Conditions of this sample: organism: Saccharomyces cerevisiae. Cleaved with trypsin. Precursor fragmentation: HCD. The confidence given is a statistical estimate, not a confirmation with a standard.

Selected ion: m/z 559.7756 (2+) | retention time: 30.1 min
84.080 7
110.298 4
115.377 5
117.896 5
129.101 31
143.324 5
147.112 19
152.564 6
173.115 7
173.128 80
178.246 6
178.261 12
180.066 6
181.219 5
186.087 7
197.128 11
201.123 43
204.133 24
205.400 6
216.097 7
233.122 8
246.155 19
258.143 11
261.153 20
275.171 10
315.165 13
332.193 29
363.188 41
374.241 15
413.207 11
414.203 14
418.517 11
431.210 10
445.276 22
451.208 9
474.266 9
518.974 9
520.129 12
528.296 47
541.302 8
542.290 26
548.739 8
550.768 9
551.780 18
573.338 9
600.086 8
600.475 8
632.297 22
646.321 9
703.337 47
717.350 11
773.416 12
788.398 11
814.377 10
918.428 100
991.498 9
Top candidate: TVSQAGNEGQK
Assignment confidence: confident, 99%
Modifications: none; Elemental formula: C44H75N15O19; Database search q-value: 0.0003
Peak identities: 147.112: y1, 275.171: y2, 332.193: y3, 632.297: y6, 703.337: y7, 918.428: y9, 201.123: b2, 129.101: y1-H2O, 258.143: y2-NH3, 315.165: y3-NH3, 814.377: y8-NH3, 451.208: y9-NH3++, 173.128: a2, 550.768: p-H2O++, 186.087: internal GQ, 216.097: internal SQ, 84.080: imm. K-NH3
Another precursor seems to contribute: KAM[Oxidation]EAVAAQGK (2+), giving 204.133: y2, 474.266: y5, 573.338: y6, 646.321: b6, 773.416: y8, 788.398: b8